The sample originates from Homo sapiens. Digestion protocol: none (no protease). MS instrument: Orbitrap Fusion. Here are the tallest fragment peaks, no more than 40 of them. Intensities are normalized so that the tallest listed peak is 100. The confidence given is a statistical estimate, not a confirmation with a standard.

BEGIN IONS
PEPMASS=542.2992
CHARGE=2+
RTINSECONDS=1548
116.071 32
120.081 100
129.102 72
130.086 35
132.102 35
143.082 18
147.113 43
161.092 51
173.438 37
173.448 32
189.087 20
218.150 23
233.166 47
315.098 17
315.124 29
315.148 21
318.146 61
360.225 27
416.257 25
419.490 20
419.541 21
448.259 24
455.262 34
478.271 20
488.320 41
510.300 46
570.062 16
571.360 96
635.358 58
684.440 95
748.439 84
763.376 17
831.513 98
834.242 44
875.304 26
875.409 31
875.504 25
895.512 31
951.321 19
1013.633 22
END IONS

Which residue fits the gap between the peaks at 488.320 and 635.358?
Delta = 147.038; match: methionine (M) with oxidation (residue mass 147.035).

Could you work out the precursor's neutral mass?
1082.584 Da, which is the difference m/z − 1.00728 multiplied by 2.

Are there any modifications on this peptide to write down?
Yes, the peptide has oxidation on M5.

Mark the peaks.
147.113 → y1
218.150 → y2
360.225 → y4
488.320 → y5
635.358 → y6
748.439 → y7
895.512 → y8
448.259 → y8^2
189.087 → b2
129.102 → y1-18
130.086 → y1-17
571.360 → y6-64
684.440 → y7-64
831.513 → y8-64
416.257 → y8-64^2
318.146 → b3-18
161.092 → a2
510.300 → parent-64^2
120.081 → imm(F)

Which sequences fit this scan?
STFLM(+15.99)KAAAK (confidence 99%)

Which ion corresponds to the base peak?
m/z 120.081, ion imm(F), the immonium ion of phenylalanine.

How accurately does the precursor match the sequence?
The computed m/z is 542.2970; the error is therefore +4.1 ppm.

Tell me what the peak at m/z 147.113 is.
m/z 147.113 is y1: the last residue (K), charge 1+.

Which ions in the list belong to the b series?
b2.